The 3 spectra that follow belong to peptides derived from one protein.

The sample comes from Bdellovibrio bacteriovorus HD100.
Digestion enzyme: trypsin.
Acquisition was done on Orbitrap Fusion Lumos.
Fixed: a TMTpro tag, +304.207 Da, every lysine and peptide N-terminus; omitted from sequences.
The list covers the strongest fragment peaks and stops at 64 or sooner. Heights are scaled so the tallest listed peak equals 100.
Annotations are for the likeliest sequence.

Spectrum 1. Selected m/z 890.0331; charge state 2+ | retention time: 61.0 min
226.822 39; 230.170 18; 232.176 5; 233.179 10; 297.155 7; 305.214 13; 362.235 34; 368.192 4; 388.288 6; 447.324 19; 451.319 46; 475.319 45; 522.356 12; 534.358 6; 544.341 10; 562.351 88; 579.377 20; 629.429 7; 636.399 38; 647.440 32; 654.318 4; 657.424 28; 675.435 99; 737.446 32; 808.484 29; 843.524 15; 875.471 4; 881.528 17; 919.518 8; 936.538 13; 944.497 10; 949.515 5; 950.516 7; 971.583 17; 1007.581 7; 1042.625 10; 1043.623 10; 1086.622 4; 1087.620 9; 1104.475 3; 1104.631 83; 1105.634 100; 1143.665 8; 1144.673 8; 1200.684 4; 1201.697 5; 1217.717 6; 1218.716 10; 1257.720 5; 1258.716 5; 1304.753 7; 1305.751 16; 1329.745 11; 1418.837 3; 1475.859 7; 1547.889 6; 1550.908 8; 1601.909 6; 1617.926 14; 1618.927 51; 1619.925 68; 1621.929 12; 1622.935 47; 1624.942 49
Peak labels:
| m/z | ion |
|---|---|
| 451.319 | y1 +K |
| 522.356 | y2 +A |
| 579.377 | y3 +G |
| 636.399 | y4 +G |
| 737.446 | y5 +T |
| 808.484 | y6 +A |
| 936.538 | y7 +Q |
| 1007.581 | y8 +A |
| 1104.631 | y9 +P |
| 1217.717 | y10 +L |
| 1304.753 | y11 +S |
| 362.235 | b1 +G |
| 475.319 | b2 +I |
| 562.351 | b3 +S |
| 675.435 | b4 +L |
| 843.524 | b6 +PA |
| 971.583 | b7 +Q |
| 1042.625 | b8 +A |
| 1143.665 | b9 +T |
| 1200.684 | b10 +G |
| 1257.720 | b11 +G |
| 919.518 | y7-NH3 |
| 1086.622 | y9-H2O |
| 544.341 | b3-H2O |
| 657.424 | b4-H2O |
| 447.324 | a2 |
| 534.358 | a3 |
| 647.440 | a4 |
| 881.528 | p-NH3(2+) |
| 297.155 | int(PAQ) |
| 368.192 | int(PAQA) |
| 305.214 | intact tag |
| 1043.623 | b8 iso1 |
| 1105.634 | y9 iso1 |
| 1144.673 | b9 iso1 |
| 1201.697 | b10 iso1 |
| 1258.716 | b11 iso1 |
Proposed sequence: GISLPAQATGGAK
Posterior probability: 0.99
Also possible: n/a

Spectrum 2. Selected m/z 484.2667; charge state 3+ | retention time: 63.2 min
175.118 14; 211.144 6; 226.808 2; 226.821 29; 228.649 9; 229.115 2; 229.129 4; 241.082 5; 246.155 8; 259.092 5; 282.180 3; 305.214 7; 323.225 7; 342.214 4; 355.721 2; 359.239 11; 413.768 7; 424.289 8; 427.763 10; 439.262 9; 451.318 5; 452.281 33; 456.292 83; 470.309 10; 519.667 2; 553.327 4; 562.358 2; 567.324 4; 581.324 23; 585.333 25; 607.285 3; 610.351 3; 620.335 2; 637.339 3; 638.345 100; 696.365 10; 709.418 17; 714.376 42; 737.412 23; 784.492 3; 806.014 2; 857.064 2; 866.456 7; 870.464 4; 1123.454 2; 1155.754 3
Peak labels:
| m/z | ion |
|---|---|
| 175.118 | y1 +R |
| 246.155 | y2 +A |
| 359.239 | y3 +L |
| 456.292 | y4 +P |
| 228.649 | y4(2+) |
| 585.333 | y5 +E |
| 714.376 | y6 +E |
| 870.464 | y8 +GV |
| 452.281 | b1 +F |
| 581.324 | b2 +E |
| 638.345 | b3 +G |
| 737.412 | b4 +V |
| 866.456 | b5 +E |
| 229.129 | y2-NH3 |
| 342.214 | y3-NH3 |
| 439.262 | y4-NH3 |
| 567.324 | y5-H2O |
| 696.365 | y6-H2O |
| 620.335 | b3-H2O |
| 424.289 | a1 |
| 553.327 | a2 |
| 610.351 | a3 |
| 709.418 | a4 |
| 211.144 | int(PL) |
| 229.115 | int(VE) |
| 241.082 | int(EE-H2O) |
| 259.092 | int(EE) |
| 282.180 | int(PLA) |
| 305.214 | intact tag |
Proposed sequence: FEGVEEPLAR
Posterior probability: 0.99
Also possible: n/a

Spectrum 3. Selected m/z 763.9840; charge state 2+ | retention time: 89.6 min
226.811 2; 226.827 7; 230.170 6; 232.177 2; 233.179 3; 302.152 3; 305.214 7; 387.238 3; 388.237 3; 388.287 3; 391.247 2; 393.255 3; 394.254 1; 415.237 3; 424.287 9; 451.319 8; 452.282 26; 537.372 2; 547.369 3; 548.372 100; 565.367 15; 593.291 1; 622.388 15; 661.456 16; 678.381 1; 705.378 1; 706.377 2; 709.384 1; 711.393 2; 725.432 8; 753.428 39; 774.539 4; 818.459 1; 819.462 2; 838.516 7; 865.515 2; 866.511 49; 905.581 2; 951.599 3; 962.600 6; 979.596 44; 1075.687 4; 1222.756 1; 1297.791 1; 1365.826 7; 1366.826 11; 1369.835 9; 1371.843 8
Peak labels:
| m/z | ion |
|---|---|
| 451.319 | y1 +K |
| 548.372 | y2 +P |
| 661.456 | y3 +I |
| 774.539 | y4 +I |
| 905.581 | y5 +M |
| 962.600 | y6 +G |
| 1075.687 | y7 +L |
| 452.282 | b1 +F |
| 565.367 | b2 +L |
| 622.388 | b3 +G |
| 753.428 | b4 +M |
| 866.511 | b5 +I |
| 979.596 | b6 +I |
| 424.287 | a1 |
| 537.372 | a2 |
| 725.432 | a4 |
| 838.516 | a5 |
| 951.599 | a6 |
| 302.152 | int(LGM) |
| 415.237 | int(LGMI) |
| 305.214 | intact tag |
Proposed sequence: FLGMIIPK
Posterior probability: 0.99
Also possible: n/a

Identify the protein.
Acyl-coenzyme A dehydrogenase (Bd2174, Q6ML47).

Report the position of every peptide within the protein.
FLGMIIPK (175-182), GISLPAQATGGAK (384-396), FEGVEEPLAR (419-428).

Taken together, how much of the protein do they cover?
4% of the sequence (31 out of 816 residues).